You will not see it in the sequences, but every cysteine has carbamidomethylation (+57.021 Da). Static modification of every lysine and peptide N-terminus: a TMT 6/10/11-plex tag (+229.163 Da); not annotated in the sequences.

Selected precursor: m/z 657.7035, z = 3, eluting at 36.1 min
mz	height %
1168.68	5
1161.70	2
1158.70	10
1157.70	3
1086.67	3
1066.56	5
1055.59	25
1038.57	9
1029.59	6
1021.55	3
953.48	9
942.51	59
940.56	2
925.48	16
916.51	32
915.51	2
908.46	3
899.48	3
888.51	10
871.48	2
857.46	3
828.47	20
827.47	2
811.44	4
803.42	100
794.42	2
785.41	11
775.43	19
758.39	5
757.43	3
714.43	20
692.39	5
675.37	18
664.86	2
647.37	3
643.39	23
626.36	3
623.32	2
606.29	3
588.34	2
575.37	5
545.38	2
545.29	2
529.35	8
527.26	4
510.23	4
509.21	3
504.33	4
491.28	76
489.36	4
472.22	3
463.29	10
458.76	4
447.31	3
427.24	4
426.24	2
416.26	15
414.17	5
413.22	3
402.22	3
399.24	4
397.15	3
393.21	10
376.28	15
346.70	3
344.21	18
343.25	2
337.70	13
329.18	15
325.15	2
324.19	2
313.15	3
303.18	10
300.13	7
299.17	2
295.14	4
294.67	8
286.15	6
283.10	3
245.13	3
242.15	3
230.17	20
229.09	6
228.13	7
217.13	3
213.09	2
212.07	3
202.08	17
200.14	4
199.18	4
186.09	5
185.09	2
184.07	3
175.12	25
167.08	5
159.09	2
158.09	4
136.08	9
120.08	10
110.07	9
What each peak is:
* 120.08 = imm(F)
* 158.09 = y1-17
* 167.08 = internal-PS-18
* 175.12 = y1
* 185.09 = internal-PS
* 186.09 = internal-NA
* 200.14 = internal-IN-28
* 217.13 = internal-FP-28
* 228.13 = internal-IN
* 229.09 = internal-NN
* 230.17 = intact tag
* 242.15 = internal-QI
* 245.13 = internal-FP
* 286.15 = y2-17
* 295.14 = internal-PSQ-18
* 299.17 = internal-ANI
* 300.13 = internal-NNA
* 303.18 = y2
* 313.15 = internal-PSQ
* 329.18 = internal-SQI
* 344.21 = b1
* 399.24 = y3-17
* 413.22 = internal-INNA
* 414.17 = internal-NNAN
* 416.26 = y3
* 463.29 = a2
* 491.28 = b2
* 529.35 = y4
* 588.34 = b3
* 626.36 = y5-17
* 643.39 = y5
* 647.37 = a4
* 675.37 = b4
* 692.39 = y12(2+)
* 714.43 = y6
* 775.43 = a5
* 785.41 = b5-18
* 803.42 = b5
* 811.44 = y7-17
* 828.47 = y7
* 888.51 = a6
* 899.48 = b6-17
* 916.51 = b6
* 925.48 = y8-17
* 942.51 = y8
* 1029.59 = b7
* 1038.57 = y9-17
* 1055.59 = y9
* 1168.68 = y10
Possible identities:
1. NFPSQIINNANIIQR: 0.99
Molecular formula: C84[13C]4H144N25[15N]O25; Cleavages seen: 14 of 14; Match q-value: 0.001; Order taken from the database: none

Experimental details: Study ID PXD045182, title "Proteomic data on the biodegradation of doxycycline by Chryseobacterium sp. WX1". The material is from Chryseobacterium sp. P567. Conditions of this sample: strain: WX1; material: cells; time: 24 h; medium: doxycycline degradation medium. Digestion enzyme: trypsin. Instrument used: Orbitrap Exploris 480. Fragmentation used: HCD.